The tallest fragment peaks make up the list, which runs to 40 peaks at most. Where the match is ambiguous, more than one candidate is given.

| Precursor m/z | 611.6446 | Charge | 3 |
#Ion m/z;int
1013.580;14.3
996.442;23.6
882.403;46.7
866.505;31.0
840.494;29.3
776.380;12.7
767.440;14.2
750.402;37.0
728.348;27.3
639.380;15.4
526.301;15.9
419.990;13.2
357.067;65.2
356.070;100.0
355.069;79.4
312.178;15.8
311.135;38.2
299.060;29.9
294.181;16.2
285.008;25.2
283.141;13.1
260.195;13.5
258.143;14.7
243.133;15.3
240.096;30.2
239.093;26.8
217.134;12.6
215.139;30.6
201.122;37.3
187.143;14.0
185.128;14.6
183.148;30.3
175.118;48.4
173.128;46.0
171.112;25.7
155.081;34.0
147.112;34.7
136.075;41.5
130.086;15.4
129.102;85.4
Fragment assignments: 147.112 [y_1] | 260.195 [y_2] | 526.301 [y_4] | 639.380 [y_5] | 767.440 [y_6] | 866.505 [y_7] | 1013.580 [y_8] | 129.102 [y_1-H2O] | 130.086 [y_1-NH3] | 750.402 [y_6-NH3] | 311.135 [b_3-H2O] | 136.075 [immonium Y]
Shortlist:
* EAQEQAYFVQIEHLK 0.99
Molecular formula: C83H125N21O26
Calculated mass: 1831.9105 Da
Precursor error: +0.8 ppm
Cleavages seen: 7 of 14
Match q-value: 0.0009
Protein: Colorectal mutant cancer protein (MEDL_11970, A0A8S3QNG3)
Protein positions: 546-560
Species: Mytilus edulis
Measured neutral mass: 1831.912 Da
Order taken from the database: E1-Y7, E12-H13

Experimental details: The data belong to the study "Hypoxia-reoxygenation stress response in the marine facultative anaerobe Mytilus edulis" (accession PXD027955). The sample analysed here came from Mytilus edulis. Conditions of this sample: material: digestive gland mitochondria; extract: phosphoprotein enrichment; treatment: hypoxia-reoxygenation (10 min anoxia, 15 min reoxygenation). The peptides result from digestion with trypsin. MS instrument: Q Exactive.